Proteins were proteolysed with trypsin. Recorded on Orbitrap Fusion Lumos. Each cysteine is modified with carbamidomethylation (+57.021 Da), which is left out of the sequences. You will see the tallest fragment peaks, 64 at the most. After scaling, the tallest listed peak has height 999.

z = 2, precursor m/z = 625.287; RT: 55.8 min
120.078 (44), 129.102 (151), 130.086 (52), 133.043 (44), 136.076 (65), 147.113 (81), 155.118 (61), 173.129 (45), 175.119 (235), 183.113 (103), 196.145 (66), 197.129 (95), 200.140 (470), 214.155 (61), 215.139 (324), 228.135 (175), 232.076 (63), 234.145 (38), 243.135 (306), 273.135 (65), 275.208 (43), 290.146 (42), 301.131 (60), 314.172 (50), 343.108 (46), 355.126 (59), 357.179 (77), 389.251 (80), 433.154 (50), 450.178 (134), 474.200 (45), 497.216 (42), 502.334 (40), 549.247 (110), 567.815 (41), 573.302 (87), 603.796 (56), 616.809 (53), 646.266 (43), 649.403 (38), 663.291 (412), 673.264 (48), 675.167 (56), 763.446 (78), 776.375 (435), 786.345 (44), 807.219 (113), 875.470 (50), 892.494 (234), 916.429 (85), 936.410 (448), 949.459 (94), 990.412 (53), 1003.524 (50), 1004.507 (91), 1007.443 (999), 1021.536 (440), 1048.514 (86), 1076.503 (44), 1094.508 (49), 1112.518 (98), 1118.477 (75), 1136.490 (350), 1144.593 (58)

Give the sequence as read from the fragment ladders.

Neutral mass 1248.559 Da (precursor m/z 625.287, 2+).

Here is the y series, read from the C-terminus and starting from water plus a proton (19.018):
y1 175.119: +156.101 = R
y2 290.146: +115.027 = D
y3 450.178: +160.032 = C(+57.02)
y4 549.247: +99.069 = V
y5 663.291: +114.044 = N
y6 776.375: +113.084 = L/I
y7 936.410: +160.035 = C(+57.02)
y8 1007.443: +71.033 = A
y9 1136.490: +129.047 = E
Going from the last y ion to the whole peptide (MH+): 113.08 = L/I

Stepping through the b ions from the N-terminus, beginning from a proton (1.007):
b2 243.135: +242.128 = tentatively E + L/I, or K + N, order unknown
b3 314.172: +71.037 = A
b4 474.200: +160.028 = C(+57.02)

The assignment is IEACLNVCDR, and calculation gives its mass as 1248.559 Da. The mass differences alone cannot distinguish L from I.

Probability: 99%
Peak labels: 1007.44 (y8) | 936.41 (y7) | 776.38 (y6) | 663.29 (y5) | 1136.49 (y9) | 215.14 (a2) | 243.14 (b2) | 175.12 (y1) | 450.18 (y3) | 549.25 (y4) | 1118.48 (y9-H2O) | 232.08 (internal AC) | 990.41 (y8-NH3) | 433.15 (y3-NH3) | 314.17 (b3) | 474.20 (b4) | 133.04 (imm C(cam)) | 646.27 (y5-NH3) | 290.15 (y2)
Another precursor seems to contribute: NLEENFLNKK [z=2] - 147.11 (y1) | 228.14 (b2) | 275.21 (y2) | 357.18 (b3) | 389.25 (y3) | 502.33 (y4) | 649.40 (y5) | 763.45 (y6) | 892.49 (y7) | 1021.54 (y8)